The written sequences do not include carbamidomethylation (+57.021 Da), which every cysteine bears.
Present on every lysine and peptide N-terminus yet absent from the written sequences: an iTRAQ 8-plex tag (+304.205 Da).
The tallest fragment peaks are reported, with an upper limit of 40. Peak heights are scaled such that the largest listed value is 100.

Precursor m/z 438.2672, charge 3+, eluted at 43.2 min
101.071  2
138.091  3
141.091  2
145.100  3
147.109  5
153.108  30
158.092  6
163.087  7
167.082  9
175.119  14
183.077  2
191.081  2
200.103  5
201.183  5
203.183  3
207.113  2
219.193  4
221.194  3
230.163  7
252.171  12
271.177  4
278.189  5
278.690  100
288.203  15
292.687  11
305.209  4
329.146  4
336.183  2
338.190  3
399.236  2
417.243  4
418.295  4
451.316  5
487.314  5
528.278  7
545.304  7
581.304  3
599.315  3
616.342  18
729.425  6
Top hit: LS[Dehydrated]PLAQELR
Estimated probability: 0.90
Other possibilities: none
Mass error: -1.5 ppm | Intensity explained: 30% | Bonds covered: 8 of 8 | Measured neutral mass: 1311.780 Da | Order not shown by the fragments: none
Explained peaks:
* 616.342 = y5
* 288.203 = y2
* 175.119 = y1
* 545.304 = y4
* 528.278 = y4-NH3
* 158.092 = y1-NH3
* 729.425 = y6
* 487.314 = b2
* 271.177 = y2-NH3
* 418.295 = b1
* 417.243 = y3
* 329.146 = int(AQE)
* 599.315 = y5-NH3
* 101.071 = immonium Q
* 399.236 = y3-H2O

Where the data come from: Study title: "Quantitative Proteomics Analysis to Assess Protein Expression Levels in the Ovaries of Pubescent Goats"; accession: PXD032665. The sample is from Capra hircus. The sample: strain: Anhui white goat; material: ovary; itraq mix: prepubertal and pubertal ovaries. Protein digestion was performed with trypsin. Spectrometer: Q Exactive HF.